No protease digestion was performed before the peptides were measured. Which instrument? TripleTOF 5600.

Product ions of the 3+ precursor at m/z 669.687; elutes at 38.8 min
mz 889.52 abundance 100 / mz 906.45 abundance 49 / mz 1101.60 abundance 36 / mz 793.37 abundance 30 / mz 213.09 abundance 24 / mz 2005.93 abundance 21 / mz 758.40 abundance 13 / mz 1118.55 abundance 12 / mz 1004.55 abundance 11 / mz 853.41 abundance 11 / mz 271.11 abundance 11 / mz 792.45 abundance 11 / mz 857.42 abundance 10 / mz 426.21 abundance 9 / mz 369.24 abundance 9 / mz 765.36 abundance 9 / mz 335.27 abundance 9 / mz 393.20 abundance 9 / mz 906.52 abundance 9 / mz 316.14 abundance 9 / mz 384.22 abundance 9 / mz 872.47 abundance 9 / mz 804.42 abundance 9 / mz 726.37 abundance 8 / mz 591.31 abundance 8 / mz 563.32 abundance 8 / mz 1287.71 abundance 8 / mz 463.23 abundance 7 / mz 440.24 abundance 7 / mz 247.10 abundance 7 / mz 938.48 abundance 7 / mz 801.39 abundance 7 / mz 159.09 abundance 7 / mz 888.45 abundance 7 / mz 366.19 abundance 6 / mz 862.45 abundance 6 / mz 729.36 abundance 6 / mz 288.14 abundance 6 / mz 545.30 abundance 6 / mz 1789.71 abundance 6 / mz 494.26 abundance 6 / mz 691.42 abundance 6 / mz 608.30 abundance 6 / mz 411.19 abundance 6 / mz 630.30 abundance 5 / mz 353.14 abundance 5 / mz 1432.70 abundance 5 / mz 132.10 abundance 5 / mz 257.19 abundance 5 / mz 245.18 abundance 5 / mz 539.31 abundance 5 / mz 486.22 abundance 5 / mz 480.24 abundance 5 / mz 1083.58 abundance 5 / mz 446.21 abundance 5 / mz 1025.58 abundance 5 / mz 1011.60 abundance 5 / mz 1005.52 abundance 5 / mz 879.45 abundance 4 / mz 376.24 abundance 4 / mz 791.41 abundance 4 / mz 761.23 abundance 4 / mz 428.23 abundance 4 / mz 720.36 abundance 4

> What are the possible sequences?
WEKWYIPDPTGKFNLI [99%]

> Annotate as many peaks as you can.
a1 159.09 | int. PD 213.09 | a2 288.14 | b2 316.14 | int. PDPT 411.19 | b3-H2O 426.21 | y9-NH3++ 494.26 | b9++ 608.30 | b4 630.30 | y6 691.42 | y7 792.45 | b5 793.37 | y8-NH3 872.47 | b6-H2O 888.45 | y8 889.52 | b6 906.45 | b15++ 938.48 | y9 1004.55 | y10-H2O 1083.58 | y10 1101.60 | b8 1118.55